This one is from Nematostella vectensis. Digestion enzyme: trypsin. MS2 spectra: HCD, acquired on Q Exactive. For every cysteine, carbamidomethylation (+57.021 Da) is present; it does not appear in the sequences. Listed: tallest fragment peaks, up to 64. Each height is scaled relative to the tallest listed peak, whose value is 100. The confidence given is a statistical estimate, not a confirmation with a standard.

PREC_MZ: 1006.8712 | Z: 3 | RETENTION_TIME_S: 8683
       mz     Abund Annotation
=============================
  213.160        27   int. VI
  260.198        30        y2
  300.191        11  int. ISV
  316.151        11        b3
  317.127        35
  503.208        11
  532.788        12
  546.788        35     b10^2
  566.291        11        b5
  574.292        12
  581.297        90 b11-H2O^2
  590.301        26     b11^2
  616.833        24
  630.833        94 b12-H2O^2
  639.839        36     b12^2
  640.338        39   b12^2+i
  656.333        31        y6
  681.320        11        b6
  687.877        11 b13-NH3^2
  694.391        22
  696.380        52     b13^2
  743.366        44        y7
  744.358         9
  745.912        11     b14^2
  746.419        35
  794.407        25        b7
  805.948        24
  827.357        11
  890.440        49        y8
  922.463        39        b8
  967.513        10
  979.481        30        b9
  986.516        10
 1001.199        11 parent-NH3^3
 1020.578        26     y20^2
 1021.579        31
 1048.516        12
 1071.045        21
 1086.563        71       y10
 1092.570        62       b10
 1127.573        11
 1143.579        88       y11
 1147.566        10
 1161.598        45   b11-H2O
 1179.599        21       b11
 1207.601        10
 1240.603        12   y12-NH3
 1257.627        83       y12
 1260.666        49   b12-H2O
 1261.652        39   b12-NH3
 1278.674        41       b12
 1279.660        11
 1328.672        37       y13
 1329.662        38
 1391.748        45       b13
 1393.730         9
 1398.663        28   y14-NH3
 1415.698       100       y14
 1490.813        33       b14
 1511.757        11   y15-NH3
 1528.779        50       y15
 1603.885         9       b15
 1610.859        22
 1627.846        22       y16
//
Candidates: {"SDLLHDLQGISVIVLSANGPVFSSGHDLK": 0.99}
Formula: C134H216N36O43
Precursor error: +3.2 ppm
Share of listed intensity explained: 80%
Cleavages seen: 20 of 28
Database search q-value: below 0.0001
Species: Nematostella vectensis
Precursor neutral mass: 3017.592 Da
Order not fixed by the main ion series: S1-L3, L4-H5, P20-V21, S24-D27, L28-K29